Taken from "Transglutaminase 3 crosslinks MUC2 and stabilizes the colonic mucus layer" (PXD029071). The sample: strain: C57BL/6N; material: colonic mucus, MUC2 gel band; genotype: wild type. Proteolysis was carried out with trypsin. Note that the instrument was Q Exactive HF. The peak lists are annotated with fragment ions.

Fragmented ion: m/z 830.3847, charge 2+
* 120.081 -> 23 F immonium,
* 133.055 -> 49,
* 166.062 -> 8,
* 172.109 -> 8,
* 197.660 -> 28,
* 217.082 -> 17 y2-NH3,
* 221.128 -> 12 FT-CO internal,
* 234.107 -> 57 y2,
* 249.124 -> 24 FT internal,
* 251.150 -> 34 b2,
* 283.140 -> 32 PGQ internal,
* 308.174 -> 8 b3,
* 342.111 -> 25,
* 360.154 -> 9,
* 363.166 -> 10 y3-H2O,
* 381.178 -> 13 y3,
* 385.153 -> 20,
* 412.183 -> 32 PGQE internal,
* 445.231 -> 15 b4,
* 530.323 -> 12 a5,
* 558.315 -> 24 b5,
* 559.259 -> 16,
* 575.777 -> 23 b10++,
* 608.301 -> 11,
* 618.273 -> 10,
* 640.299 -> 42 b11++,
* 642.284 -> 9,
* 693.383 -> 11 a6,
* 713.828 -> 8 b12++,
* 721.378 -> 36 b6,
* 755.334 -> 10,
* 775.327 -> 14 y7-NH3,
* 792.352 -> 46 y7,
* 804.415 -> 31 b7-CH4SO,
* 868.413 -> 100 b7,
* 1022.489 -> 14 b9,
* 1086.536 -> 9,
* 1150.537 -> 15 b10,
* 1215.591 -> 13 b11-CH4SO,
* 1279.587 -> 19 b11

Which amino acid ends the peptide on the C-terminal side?
That is asparagine (N).

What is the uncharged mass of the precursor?
1658.755 Da, i.e. (m/z − 1.00728) × 2.

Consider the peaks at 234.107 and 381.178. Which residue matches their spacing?
Here the gap is 147.071, a match for phenylalanine (F) with its residue mass of 147.068.

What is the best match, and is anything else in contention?
LHGHLYM[Oxidation]PGQEFTN (confidence 99%)

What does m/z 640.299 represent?
For m/z 640.299, the assignment is b11++: the first 11 residues (LHGHLYMPGQE), charge 2+.

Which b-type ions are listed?
b2, b3, b4, b5, b6, b7, b9, b10, b11 and b12.